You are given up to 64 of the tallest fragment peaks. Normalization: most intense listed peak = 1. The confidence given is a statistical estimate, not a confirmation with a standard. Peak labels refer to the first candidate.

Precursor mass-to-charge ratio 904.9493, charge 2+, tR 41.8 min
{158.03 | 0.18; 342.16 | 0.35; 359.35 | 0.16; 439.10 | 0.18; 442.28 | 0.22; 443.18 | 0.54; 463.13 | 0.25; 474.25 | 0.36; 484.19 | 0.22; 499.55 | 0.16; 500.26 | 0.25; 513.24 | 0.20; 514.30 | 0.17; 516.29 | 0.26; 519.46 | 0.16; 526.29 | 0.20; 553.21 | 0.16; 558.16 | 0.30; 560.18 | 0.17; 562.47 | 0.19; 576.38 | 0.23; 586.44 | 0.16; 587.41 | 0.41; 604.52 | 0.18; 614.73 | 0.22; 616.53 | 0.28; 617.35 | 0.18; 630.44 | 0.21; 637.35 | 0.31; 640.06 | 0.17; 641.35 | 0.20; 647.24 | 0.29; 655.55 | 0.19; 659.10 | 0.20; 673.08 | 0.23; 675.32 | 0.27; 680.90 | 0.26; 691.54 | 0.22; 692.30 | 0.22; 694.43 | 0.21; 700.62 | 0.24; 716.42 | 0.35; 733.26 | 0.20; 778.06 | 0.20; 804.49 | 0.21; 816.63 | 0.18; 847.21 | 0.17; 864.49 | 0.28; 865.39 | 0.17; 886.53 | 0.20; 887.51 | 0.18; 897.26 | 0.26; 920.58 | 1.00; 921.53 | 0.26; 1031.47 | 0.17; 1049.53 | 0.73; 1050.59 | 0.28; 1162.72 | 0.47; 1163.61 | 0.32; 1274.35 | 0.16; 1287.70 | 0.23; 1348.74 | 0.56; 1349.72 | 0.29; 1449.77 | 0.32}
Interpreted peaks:
359.35 y3+ +LVK
474.25 y4+ +D
587.41 y5+ +I
716.42 y6+ +E
920.58 y8+ +GF
1049.53 y9+ +E
1162.72 y10+ +I
1348.74 y12+ +GE
1449.77 y13+ +T
158.03 b1+ +(+43.01)-N
647.24 b6+
637.35 y11-H2O++
342.16 b3-H2O+
443.18 b4-H2O+
500.26 b5-H2O+
921.53 y8+ isotope
1050.59 y9+ isotope
1163.61 y10+ isotope
1349.72 y12+ isotope
Sequence: (+43.01)-NTTTGEIEGFEIDLVK (85%); alternatively anything else (15%)
Mods: carbamylation on the N-terminus
Chemical formula: C78H125N19O30
Monoisotopic mass: 1807.8840 Da
Mass error: +0.0 ppm
Share of listed intensity explained: 44%
Bonds covered: 10 of 15
Precursor neutral mass: 1807.884 Da

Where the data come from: Sample details: organism: enrichment culture (Acetobacterium wieringae and Comamonas sp.); material: cells; medium: H2/bicarbonate minimal medium; treatment: no isoprene; time: 10 days. Enzymatic digestion was performed using trypsin. Acquisition details: instrument Orbitrap Fusion Lumos, fragmentation HCD. Fragment masses are of low resolution, good to about 0.5 m/z.